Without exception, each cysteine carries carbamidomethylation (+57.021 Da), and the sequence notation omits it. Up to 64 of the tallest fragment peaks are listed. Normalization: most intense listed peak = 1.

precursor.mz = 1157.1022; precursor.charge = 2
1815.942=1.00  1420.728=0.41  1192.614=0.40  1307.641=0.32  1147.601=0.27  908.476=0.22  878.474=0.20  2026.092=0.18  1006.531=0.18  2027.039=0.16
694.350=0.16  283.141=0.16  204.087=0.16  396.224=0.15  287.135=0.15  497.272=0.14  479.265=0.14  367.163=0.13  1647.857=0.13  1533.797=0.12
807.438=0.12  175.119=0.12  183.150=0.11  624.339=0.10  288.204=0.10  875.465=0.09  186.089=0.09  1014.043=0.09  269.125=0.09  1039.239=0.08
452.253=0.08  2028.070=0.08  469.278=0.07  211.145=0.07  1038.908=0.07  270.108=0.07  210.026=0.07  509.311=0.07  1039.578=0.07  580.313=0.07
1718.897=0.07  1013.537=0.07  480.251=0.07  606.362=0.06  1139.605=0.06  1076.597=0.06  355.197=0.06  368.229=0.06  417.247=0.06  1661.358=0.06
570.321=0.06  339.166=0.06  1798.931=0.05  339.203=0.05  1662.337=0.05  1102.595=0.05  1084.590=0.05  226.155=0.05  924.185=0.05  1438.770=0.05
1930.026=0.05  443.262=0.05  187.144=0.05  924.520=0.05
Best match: QGTPLPANILDWQALNYEIR as its M+1 isotope
Estimated confidence: 90%
Lower-ranked matches: n/a
Modified residues: none
Elemental formula: C105H162N28O31
Theoretical neutral mass: 2311.1961 Da
Bonds covered: 17 of 19
Source protein: Serum amyloid P-component (APCS, P02743)
Measured neutral mass: 2312.190 Da (M+1 peak)
Residues the ladder does not order: Q1-G2, P4-L5
Ion assignments:
1815.942	y15
1420.728	y11
1192.614	y9
1307.641	y10
1147.601	prec-H2O++
908.476	y15++
878.474	y7
2026.092	y17
1006.531	y8
694.350	y5
283.141	PAN internal
396.224	LPAN internal
287.135	b3
497.272	b5
479.265	b5-H2O
367.163	b4-NH3
1647.857	y13
1533.797	y12
807.438	y6
175.119	y1
183.150	PL-CO internal
624.339	PANILD internal
288.204	y2
875.465	b9-NH3
186.089	b2
1014.043	y17++ M+1
269.125	b3-H2O
469.278	a5
211.145	PL internal
270.108	b3-NH3
509.311	PANIL internal
580.313	y4
1718.897	y14
1013.537	y17++
480.251	b5-NH3
606.362	PLPANI internal
417.247	y3
1798.931	y15-NH3
1102.595	b11-H2O

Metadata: Organism(s): Homo sapiens. Sample conditions: material: lung tissue; clinical group: lung adenocarcinoma tumor; method: nanoLC-MS/MS, Q Exactive Plus, data-dependent, label-free. MS/MS fragmentation: HCD.